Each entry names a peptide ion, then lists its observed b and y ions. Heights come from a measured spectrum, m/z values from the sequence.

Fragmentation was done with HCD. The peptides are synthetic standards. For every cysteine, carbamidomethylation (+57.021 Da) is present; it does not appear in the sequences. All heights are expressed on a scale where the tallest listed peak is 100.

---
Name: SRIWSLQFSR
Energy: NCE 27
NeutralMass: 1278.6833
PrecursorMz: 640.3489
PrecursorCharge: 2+
mz: [175.119, 244.140, 262.151, 357.224, 409.219, 537.278, 543.304, 553.293, 596.833, 630.336, 650.362, 737.394, 743.420, 871.478, 923.473, 1018.547, 1036.557, 1105.579]
intensity: [66, 40, 10, 10, 19, 23, 16, 8, 15, 15, 21, 56, 25, 47, 88, 33, 100, 43]
label: ["y1", "b2", "y2", "b3", "y3", "y4", "b4", "b9^2", "y9^2", "b5", "y5", "y6", "b6", "b7", "y7", "b8", "y8", "b9"]

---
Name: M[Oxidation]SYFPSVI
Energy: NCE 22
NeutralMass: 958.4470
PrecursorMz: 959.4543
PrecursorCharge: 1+
mz: [231.170, 235.075, 398.138, 415.255, 545.206, 562.324, 642.259, 725.387, 729.291, 828.360]
intensity: [1, 5, 22, 100, 46, 26, 4, 6, 5, 43]
label: ["y2", "b2", "b3", "y4", "b4", "y5", "b5", "y6", "b6", "b7"]

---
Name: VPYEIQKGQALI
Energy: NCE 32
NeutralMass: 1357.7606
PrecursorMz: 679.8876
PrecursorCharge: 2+
mz: [132.102, 197.128, 245.186, 316.223, 360.192, 489.234, 522.280, 557.798, 602.318, 614.340, 629.398, 630.353, 730.377, 757.457, 858.472, 870.541, 915.493, 999.583, 1043.552, 1114.589, 1162.647, 1227.673, 1259.699]
intensity: [26, 100, 56, 6, 28, 78, 10, 22, 39, 7, 62, 71, 44, 51, 17, 69, 15, 72, 23, 37, 74, 5, 17]
label: ["y1", "b2", "y2", "y3", "b3", "b4", "b9^2", "b10^2", "b5", "b11^2", "y6", "y11^2", "b6", "y7", "b7", "y8", "b8", "y9", "b9", "b10", "y10", "b11", "y11"]